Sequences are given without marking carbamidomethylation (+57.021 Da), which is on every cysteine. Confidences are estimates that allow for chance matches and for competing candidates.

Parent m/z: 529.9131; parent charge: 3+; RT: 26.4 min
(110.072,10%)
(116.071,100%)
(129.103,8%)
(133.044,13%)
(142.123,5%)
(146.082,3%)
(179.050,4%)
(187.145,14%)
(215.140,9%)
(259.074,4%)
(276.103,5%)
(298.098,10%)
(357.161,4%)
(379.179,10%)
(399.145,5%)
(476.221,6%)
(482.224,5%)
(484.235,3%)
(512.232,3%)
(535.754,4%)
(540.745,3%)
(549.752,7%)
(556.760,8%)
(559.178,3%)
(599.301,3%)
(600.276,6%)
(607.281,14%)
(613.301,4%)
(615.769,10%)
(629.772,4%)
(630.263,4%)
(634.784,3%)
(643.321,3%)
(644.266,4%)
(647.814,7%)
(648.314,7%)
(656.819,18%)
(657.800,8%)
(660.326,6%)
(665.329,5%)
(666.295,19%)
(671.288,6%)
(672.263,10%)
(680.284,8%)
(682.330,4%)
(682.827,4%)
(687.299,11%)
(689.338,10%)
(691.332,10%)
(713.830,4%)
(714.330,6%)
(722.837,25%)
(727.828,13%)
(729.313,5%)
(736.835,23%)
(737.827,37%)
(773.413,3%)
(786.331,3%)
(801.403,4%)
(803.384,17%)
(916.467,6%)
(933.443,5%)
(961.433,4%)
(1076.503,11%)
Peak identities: 116.071 y1 +P, 276.103 y2 +C, 476.221 y4 +LS, 689.338 y6 +GR, 803.384 y7 +N, 916.467 y8 +I, 1076.503 y9 +C, 607.281 y10++ +H, 687.299 y11++ +C, 737.827 y12++ +T, 215.140 b2 +IT, 512.232 b4 +CH, 672.263 b5 +C, 556.760 b9++, 613.301 b10++ +L, 656.819 b11++ +S, 736.835 b12++ +C, 729.313 y12-NH3++, 357.161 b3-H2O, 647.814 b11-H2O++, 648.314 b11-NH3++, 727.828 b12-H2O++, 187.145 a2, 484.235 a4, 644.266 a5, 298.098 internal CH, 399.145 internal TCH, 559.178 internal TCHC, 110.072 immonium H, 133.044 immonium C(cam)
Candidate sequences:
* ITCHCINGRLSCP (prob. 99%)
Modified residues: only the fixed ones | Calculated monoisotopic mass: 1586.7116 Da | Share of listed intensity explained: 65% | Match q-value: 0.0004 | From protein: Mucin-6 (MUC6, Q6W4X9) | Measured neutral mass: 1586.717 Da | Order taken from the database: G8-R9

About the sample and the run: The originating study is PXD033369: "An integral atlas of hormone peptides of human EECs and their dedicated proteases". Sample organism: Homo sapiens. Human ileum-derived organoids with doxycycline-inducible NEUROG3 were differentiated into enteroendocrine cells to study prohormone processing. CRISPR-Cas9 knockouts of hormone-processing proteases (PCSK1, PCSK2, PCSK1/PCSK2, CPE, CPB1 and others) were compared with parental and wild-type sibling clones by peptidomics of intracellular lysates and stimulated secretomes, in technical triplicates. The samples were not digested with a protease. Spectra were acquired on Orbitrap Exploris 480.